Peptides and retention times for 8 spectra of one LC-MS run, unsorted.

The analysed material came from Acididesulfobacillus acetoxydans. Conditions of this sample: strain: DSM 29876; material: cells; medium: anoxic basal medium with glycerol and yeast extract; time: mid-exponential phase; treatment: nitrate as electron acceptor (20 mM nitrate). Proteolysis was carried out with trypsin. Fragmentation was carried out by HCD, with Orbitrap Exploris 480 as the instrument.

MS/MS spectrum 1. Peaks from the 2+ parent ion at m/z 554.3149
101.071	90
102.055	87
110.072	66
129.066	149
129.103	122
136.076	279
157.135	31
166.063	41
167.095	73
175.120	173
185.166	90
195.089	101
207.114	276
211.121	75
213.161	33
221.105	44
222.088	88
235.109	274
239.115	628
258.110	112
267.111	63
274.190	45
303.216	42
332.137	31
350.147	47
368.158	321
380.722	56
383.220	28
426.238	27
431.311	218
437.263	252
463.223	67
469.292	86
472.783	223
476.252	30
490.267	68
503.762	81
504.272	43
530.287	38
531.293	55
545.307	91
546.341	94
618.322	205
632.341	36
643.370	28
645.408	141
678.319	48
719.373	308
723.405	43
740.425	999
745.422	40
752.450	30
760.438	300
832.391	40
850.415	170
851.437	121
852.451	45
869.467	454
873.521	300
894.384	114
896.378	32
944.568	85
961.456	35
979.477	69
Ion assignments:
y2 +RK 303.22
y3 +K 431.31
y4 +D 546.34
y5 +V 645.41
y6 +D 760.44
y6++ 380.72
y7 +L 873.52
y7++ 437.26
y8 +A 944.57
y8++ 472.78
b2 +YA 235.11
b4 +LD 463.22
y1-H2O 129.10
a2 207.11
p-H2O++ 545.31
Y immonium 136.08
Leading candidate: YALDVDKRK [0.99]
Probable co-eluting peptide: THEPIFAHR/2 at m/z 554.29, with y1 175.12, b2 239.12, b3 368.16, y3 383.22, y4 530.29, y5 643.37, y6 740.43, y7 869.47
RT (min): 8.3

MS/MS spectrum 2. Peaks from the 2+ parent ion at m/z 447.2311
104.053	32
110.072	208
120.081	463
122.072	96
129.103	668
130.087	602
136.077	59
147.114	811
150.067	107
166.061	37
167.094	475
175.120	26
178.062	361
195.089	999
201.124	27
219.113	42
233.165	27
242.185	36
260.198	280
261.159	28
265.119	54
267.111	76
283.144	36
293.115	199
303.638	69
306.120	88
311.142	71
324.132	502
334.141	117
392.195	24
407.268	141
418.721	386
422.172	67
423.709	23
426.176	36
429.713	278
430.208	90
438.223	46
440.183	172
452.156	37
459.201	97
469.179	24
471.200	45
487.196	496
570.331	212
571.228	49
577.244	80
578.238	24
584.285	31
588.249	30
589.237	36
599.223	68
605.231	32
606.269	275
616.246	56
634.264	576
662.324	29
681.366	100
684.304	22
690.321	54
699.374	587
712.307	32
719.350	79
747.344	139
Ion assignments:
y1 +K 147.11
y2 +L 260.20
y3 +F 407.27
y4 +Y 570.33
y5 +E 699.37
y6++ +H 418.72
b2 +GH 195.09
b3 +E 324.13
b4 +Y 487.20
b5 +F 634.26
b6 +L 747.34
y1-H2O 129.10
y1-NH3 130.09
y2-H2O 242.19
y5-H2O 681.37
b3-H2O 306.12
a2 167.09
a4 459.20
a5 606.27
a6 719.35
p-H2O++ 438.22
int. FL-CO 233.17
int. FL 261.16
int. EY-CO 265.12
int. HE 267.11
int. YF-CO 283.14
int. EY 293.12
int. YF 311.14
int. EYF-H2O 422.17
int. EYF 440.18
int. HEYF 577.24
H immonium 110.07
F immonium 120.08
Y immonium 136.08
Leading candidate: GHEYFLK [0.99]
RT (min): 12.8

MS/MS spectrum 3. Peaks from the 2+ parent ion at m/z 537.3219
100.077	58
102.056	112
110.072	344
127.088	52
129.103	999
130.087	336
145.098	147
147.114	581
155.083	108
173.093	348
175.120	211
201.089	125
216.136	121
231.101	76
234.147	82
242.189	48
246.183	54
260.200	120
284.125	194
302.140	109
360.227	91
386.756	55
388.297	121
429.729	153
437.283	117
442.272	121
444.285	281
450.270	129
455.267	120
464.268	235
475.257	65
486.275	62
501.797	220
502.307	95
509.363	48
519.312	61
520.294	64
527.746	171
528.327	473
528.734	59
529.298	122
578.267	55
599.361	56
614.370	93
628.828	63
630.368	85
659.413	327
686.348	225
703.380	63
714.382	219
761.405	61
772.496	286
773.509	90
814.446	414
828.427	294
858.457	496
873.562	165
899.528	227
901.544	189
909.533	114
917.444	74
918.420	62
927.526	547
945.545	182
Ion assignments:
y1 +K 147.11
y2 +L 260.20
y3 +K 388.30
y5 +RD 659.41
y6 +L 772.50
y6++ 386.76
y7 +T 873.56
y7++ 437.28
y8++ +E 501.80
b2 +AE 201.09
b3 +T 302.14
b6 +LRD 686.35
b7 +K 814.45
b8 +L 927.53
b8++ 464.27
y1-H2O 129.10
y1-NH3 130.09
y2-H2O 242.19
b3-H2O 284.13
b8-H2O 909.53
b8-H2O++ 455.27
a2 173.09
p-H2O++ 528.33
int. ET 231.10
E immonium 102.06
Leading candidate: AETLRDKLK [0.99]
RT (min): 7.4

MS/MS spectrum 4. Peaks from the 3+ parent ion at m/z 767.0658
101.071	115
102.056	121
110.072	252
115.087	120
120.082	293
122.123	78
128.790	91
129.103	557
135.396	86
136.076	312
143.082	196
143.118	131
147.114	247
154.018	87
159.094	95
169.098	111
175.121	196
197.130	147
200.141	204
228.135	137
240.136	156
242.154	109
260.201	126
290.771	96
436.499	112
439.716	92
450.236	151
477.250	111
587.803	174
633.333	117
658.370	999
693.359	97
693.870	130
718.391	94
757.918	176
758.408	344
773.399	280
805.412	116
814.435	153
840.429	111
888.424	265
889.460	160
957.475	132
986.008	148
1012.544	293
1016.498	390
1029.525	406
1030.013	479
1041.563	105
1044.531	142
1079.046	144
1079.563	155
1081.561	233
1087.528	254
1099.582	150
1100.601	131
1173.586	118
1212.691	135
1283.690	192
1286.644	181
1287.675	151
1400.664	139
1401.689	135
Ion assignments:
y1 +R 175.12
y5 658.37
y6 +D 773.40
y7 +D 888.42
y8 +Q 1016.50
y9 +A 1087.53
y14++ 814.44
y17++ +DID 986.01
y18++ +S 1029.53
y19++ +V 1079.05
b2 +AA 143.08
b3 +V 242.15
b9++ 450.24
b10 +I 1012.54
b11 +S 1099.58
b13 +LA 1283.69
b11-H2O 1081.56
a2 115.09
Q immonium 101.07
W immonium 159.09
Leading candidate: AAVSDIDRAISLAQDDPSLWR [0.99]
RT (min): 37.1

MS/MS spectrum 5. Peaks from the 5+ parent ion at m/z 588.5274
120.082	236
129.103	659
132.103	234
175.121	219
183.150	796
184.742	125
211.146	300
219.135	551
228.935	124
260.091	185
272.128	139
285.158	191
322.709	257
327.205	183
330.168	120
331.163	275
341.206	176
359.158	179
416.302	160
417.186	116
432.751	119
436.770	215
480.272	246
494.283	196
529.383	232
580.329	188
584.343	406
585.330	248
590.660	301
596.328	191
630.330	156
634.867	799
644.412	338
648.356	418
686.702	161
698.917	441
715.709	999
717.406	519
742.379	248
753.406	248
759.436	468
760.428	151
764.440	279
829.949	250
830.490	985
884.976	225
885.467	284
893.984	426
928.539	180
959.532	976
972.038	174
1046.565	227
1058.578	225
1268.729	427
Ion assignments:
y1 +R 175.12
y3 +LK 416.30
y4 +L 529.38
y5 +D 644.41
y5++ 322.71
y6 +D 759.44
y7++ +L 436.77
y8++ +D 494.28
y9 +A 1058.58
y11 +PI 1268.73
y11++ 634.87
y12++ +K 698.92
y13++ +M 764.44
y14++ +M 829.95
y15++ +Q 893.98
y15+++ 596.33
y17++ +GV 972.04
y17+++ 648.36
y18+++ +D 686.70
y19+++ +S 715.71
y20+++ +L 753.41
b6 584.34
b7++ +P 341.21
y15-H2O++ 884.98
y15-NH3++ 885.47
b9-NH3++ 432.75
int. PL-CO 183.15
int. PL 211.15
int. SDG 260.09
int. DGV 272.13
int. GVQ 285.16
int. SDGV 359.16
Leading candidate: VDKGLAPLSDGVQMMKPIADLDDLLKR [0.99]
Probable co-eluting peptide: TRLQAFLESL/2 at m/z 589.34, with y1 132.10, y2 219.14, b6 717.41, b7 830.49, b8 959.53, b9 1046.57
RT (min): 41.7

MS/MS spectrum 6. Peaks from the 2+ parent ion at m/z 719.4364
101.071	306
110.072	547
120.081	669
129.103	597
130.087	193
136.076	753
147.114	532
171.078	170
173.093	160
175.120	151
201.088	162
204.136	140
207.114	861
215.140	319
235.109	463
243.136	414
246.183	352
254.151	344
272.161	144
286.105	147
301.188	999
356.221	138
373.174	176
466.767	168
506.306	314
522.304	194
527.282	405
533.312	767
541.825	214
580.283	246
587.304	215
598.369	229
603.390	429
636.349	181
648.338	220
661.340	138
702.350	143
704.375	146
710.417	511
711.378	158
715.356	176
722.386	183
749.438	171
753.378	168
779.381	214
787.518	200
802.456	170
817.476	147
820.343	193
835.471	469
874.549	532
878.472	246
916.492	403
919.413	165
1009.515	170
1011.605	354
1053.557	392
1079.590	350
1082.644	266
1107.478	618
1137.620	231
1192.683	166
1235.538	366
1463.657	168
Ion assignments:
y1 +K 147.11
y2 +V 246.18
y5 +PFI 603.39
y7 +AL 787.52
y8 +S 874.55
y9 +H 1011.61
y9++ 506.31
y10 +A 1082.64
y10++ 541.83
y11++ +I 598.37
b2 +EI 243.14
b3 +I 356.22
b7 722.39
b8 +L 835.47
b9++ +P 466.77
b10 +F 1079.59
b11 +I 1192.68
y1-H2O 129.10
y1-NH3 130.09
y10-NH3++ 533.31
b7-H2O 704.38
a2 215.14
int. SAL-H2O 254.15
int. SAL 272.16
H immonium 110.07
F immonium 120.08
Leading candidate: EIIAHSALPFIVK [0.90]
RT (min): 28.0

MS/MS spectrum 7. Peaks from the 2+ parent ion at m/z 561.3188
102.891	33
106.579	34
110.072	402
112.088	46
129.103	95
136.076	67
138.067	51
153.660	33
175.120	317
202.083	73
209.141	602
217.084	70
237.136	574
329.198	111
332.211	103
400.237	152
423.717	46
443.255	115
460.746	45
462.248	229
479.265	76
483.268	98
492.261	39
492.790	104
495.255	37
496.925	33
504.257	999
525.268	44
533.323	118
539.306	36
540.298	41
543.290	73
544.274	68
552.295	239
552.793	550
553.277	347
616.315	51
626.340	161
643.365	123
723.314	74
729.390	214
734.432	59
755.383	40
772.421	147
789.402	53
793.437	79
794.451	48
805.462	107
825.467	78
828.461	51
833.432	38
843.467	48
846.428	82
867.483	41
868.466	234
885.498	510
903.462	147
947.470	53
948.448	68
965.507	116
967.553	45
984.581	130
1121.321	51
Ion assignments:
y1 +R 175.12
y3 +PG 329.20
y6 +SAR 643.37
y7 +E 772.42
y8 +L 885.50
y8++ 443.26
y9 +V 984.58
y9++ 492.79
b2 +HV 237.14
b4 +LE 479.27
b7 +SAR 793.44
y5-NH3 539.31
y6-NH3 626.34
y7-NH3 755.38
y8-H2O 867.48
y8-NH3 868.47
y9-NH3 967.55
b3-H2O 332.21
a2 209.14
p-NH3++ 552.79
int. ES 217.08
H immonium 110.07
R-NH3 immonium 112.09
Leading candidate: HVLESARPGR [0.99]
RT (min): 5.5

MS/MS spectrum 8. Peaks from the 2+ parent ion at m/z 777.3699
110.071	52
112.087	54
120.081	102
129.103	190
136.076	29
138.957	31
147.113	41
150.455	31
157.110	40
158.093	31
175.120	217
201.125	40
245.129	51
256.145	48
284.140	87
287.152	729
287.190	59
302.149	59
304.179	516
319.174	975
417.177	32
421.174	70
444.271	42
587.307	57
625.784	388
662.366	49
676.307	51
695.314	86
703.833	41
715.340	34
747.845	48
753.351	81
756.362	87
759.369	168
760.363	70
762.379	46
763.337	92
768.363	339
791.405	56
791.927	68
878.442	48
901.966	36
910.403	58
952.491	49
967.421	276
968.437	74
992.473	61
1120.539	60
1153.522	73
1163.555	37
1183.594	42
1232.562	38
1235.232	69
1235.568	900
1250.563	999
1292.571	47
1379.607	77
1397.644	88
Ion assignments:
y1 +R 175.12
y3 +GS 319.17
y7 676.31
y8 +S 763.34
y9 +F 910.40
y10 +G 967.42
y11 +W 1153.52
y12 +P 1250.56
y12++ 625.78
y13++ +R 703.83
b2 +FR 304.18
b4 +PW 587.31
b6 +GF 791.41
b7 +S 878.44
b9 +GG 992.47
b10 +Q 1120.54
b11 +D 1235.57
b12 +G 1292.57
b13 +S 1379.61
y1-H2O 157.11
y1-NH3 158.09
y2-NH3 245.13
y3-NH3 302.15
y4-NH3 417.18
y12-H2O 1232.56
y13-NH3++ 695.31
b2-NH3 287.15
p-H2O++ 768.36
int. PW-CO 256.15
int. PW 284.14
R-NH3 immonium 112.09
F immonium 120.08
Leading candidate: FRPWGFSGGQDGSR [0.99]
RT (min): 22.3